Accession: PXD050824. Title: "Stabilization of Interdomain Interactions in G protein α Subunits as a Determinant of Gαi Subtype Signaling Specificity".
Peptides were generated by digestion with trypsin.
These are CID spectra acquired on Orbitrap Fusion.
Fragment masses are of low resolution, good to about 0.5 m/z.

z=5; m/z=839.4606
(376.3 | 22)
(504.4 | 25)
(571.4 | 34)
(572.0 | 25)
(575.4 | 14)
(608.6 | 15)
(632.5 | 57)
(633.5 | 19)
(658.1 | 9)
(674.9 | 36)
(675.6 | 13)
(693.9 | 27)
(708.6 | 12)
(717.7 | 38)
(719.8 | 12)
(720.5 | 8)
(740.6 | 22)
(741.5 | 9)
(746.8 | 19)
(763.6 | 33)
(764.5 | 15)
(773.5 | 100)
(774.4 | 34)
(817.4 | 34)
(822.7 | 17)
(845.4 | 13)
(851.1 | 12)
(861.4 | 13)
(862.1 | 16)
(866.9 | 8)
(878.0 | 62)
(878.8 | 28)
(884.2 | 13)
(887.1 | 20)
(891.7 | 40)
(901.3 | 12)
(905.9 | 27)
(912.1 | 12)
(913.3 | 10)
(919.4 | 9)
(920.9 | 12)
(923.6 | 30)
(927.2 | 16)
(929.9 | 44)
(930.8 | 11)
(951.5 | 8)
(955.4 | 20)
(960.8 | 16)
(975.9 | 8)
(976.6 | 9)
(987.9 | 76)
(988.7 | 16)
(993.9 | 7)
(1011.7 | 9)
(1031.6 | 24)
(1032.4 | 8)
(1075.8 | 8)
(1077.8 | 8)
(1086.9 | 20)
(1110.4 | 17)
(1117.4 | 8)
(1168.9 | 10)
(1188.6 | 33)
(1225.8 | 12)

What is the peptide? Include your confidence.
[+229.1629]-VVEREEAVPEASPVTQAGASVITVETVIQENVGAQK[+229.1629] (99%)

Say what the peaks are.
* 376.3 = y1
* 504.4 = y2
* 571.4 = b8++
* 575.4 = y3
* 632.5 = y4
* 633.5 = y4 isotope
* 658.1 = y10++
* 708.6 = y11++
* 719.8 = b11++
* 763.6 = b12++
* 822.7 = y13++
* 845.4 = y6
* 861.4 = b14++
* 912.1 = b15++
* 929.9 = y15++
* 1011.7 = b17++
* 1075.8 = b19++
* 1086.9 = y19++
* 1168.9 = b21++

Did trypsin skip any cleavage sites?
Count: 1. Location: after R4.

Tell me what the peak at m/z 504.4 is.
Identity of m/z 504.4: y2 - the last 2 residues (QK), charge 1+.